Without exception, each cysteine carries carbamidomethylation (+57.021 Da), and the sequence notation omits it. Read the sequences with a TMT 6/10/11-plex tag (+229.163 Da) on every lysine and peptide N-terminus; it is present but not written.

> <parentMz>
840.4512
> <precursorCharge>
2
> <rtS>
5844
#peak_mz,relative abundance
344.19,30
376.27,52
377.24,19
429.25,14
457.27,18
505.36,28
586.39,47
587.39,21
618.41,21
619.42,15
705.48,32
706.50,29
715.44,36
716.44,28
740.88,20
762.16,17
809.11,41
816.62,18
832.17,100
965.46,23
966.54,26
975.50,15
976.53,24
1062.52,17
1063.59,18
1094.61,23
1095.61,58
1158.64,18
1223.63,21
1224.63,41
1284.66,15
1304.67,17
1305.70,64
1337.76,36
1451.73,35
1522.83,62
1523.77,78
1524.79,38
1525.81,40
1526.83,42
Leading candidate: NLEEEMSLEK - very strong, 99%
Modified residues: only the fixed ones | Chemical formula: C66[13C]8H124N14[15N]2O25S | Monoisotopic mass: 1678.8853 Da | Backbone bonds with an ion: 8 of 9 | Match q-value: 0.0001 | Measured neutral mass: 1678.888 Da
Peak annotations:
ion	m/z
b1	344.19
y1	376.27
y1 isotope	377.24
a2	429.25
b2	457.27
y2	505.36
b3	586.39
b3 isotope	587.39
y3	618.41
y4	705.48
b4	715.44
y6	965.46
b6	975.50
b7	1062.52
y7	1094.61
b8-NH3	1158.64
y8	1223.63
b9	1304.67

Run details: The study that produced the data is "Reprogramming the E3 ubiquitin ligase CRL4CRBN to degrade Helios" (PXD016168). The sample material stems from Homo sapiens. The sample: run type: fraction series; strain: Jurkat; material: cells; health: T-cell acute lymphoblastic leukemia cell line; time: 4 hours; tmt channels: vehicle (DMSO) x3, ALV1 1 µM, ALV2 1 µM; fraction: 10. Protease: trypsin. Spectra from Orbitrap Fusion Lumos, fragmentation method CID. Fragment masses are of low resolution, good to about 0.5 m/z.